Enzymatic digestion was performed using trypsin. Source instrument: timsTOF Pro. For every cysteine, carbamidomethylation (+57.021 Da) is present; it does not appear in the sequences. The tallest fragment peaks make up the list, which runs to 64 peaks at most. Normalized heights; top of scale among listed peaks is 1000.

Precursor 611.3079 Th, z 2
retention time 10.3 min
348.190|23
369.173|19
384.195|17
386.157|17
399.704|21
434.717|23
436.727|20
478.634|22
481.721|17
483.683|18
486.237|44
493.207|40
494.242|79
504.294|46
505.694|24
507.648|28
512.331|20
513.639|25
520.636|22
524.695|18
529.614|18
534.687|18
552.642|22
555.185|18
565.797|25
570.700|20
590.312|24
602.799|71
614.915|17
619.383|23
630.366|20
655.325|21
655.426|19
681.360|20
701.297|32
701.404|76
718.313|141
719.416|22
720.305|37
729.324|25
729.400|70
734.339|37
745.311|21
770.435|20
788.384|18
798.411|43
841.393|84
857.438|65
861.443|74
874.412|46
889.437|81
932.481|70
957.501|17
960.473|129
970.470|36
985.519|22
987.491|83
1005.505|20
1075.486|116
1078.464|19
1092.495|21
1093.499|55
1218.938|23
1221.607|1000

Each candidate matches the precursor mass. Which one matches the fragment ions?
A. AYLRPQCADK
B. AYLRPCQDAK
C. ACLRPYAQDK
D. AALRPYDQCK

Answer: A, AYLRPQCADK. Matching the b and y ions to the spectrum gives 10 for A, 7 for B, 2 for C and 1 for D.

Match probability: 0.99
Assignments:
m/z 718.313: y(6)
m/z 960.473: b(8)
m/z 1075.486: b(9)
m/z 987.491: y(8)
m/z 889.437: b(7)
m/z 701.404: a(6)
m/z 602.799: prec-NH3 2+
m/z 729.400: b(6)
m/z 874.412: y(7)
m/z 504.294: b(4)
m/z 493.207: y(4)
m/z 970.470: y(8)-NH3
m/z 701.297: y(6)-NH3
m/z 348.190: b(3)